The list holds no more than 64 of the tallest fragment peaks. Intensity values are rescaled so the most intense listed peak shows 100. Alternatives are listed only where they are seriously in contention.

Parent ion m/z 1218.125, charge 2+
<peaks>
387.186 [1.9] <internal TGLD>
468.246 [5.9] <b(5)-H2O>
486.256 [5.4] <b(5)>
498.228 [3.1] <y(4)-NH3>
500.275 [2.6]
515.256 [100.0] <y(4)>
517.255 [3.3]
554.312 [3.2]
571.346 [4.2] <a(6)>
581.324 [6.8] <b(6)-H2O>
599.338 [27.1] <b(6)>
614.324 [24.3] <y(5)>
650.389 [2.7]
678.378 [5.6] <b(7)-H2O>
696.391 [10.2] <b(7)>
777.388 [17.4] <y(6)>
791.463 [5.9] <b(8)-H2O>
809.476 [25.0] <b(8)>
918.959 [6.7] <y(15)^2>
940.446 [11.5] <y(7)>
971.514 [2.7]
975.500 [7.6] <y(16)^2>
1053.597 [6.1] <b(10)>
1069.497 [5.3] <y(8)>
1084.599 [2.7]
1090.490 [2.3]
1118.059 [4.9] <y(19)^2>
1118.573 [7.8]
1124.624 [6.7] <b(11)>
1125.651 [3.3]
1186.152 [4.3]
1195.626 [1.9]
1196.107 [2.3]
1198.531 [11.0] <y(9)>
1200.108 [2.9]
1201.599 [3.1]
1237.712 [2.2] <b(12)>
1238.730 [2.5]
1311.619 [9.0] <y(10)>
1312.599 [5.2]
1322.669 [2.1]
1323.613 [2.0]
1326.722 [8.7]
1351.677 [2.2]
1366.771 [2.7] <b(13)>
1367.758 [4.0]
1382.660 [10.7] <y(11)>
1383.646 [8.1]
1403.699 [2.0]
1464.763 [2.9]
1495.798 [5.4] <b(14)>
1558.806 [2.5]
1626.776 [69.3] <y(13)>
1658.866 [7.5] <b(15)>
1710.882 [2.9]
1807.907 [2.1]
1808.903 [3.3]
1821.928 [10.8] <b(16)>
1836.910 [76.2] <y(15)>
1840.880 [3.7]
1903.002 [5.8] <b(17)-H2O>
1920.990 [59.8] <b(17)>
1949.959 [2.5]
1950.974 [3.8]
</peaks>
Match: VTGLDIPIPFALEEYYVPNER (almost certain)
Modified residues: none; Monoisotopic mass: 2434.2420 Da; Share of listed intensity explained: 84%; Bonds covered: 13 of 20; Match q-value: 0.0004; Neutral mass: 2434.235 Da; Residues whose order the peaks leave open: V1-T2, G3-D5, P9-F10, P18-R21

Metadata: Protease used: trypsin. Instrument used: LTQ Orbitrap Velos. Fragmentation used: CID.